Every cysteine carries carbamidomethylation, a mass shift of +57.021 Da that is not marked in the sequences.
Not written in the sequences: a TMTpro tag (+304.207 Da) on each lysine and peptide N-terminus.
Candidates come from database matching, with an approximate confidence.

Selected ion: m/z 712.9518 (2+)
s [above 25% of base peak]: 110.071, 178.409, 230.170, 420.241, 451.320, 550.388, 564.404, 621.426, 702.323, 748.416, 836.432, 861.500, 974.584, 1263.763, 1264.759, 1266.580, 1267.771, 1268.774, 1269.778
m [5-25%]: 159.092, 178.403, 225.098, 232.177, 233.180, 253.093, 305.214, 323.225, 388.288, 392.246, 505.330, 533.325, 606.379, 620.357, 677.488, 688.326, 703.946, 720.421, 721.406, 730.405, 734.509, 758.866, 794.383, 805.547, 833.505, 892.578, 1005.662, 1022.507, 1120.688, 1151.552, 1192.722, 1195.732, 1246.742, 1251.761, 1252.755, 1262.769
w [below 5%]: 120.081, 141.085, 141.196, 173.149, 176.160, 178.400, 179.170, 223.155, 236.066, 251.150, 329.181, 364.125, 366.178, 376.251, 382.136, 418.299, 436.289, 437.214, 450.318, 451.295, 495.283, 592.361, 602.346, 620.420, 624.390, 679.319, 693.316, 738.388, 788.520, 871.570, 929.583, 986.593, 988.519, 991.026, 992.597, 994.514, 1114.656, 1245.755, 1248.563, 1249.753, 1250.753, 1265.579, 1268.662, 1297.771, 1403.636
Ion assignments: y1 451.320, b5 861.500, y2 564.404, b4 748.416, b1 420.241, b6 974.584, y3 677.488, y6 1005.662, whole tag 305.214, y5 892.578, b3 620.357, b2 533.325, a2 505.330, p-H2O²⁺ 703.946, a1 392.246, y4 805.547, b4-H2O 730.405, a5 833.505, a4 720.421, y4-NH3 788.520, a3 592.361, b3-H2O 602.346, internal-LSQ 329.181
Match: DLSQILK [0.99]
Modified residues: only the fixed ones
Monoisotopic mass: 1423.8896 Da
Precursor mass error: -0.4 ppm
Cleavages seen: 6 of 6
Measured neutral mass: 1423.889 Da
Stretches of unproven order: none

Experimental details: The biological material was derived from Homo sapiens. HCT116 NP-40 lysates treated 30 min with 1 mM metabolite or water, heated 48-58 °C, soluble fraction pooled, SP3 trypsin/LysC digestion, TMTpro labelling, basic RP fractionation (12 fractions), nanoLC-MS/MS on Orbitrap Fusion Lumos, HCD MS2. Sample details: strain: HCT116; material: cell lysate; extract: soluble fraction after 48-58 °C heat gradient; multiplexed treatments: water control, O-acetyl-ADP-ribose, ADP-ribose, nicotinamide, NAD, AMP (1 mM each). The peptides come from proteins digested with trypsin. MS/MS on Orbitrap Fusion Lumos, fragmentation by HCD.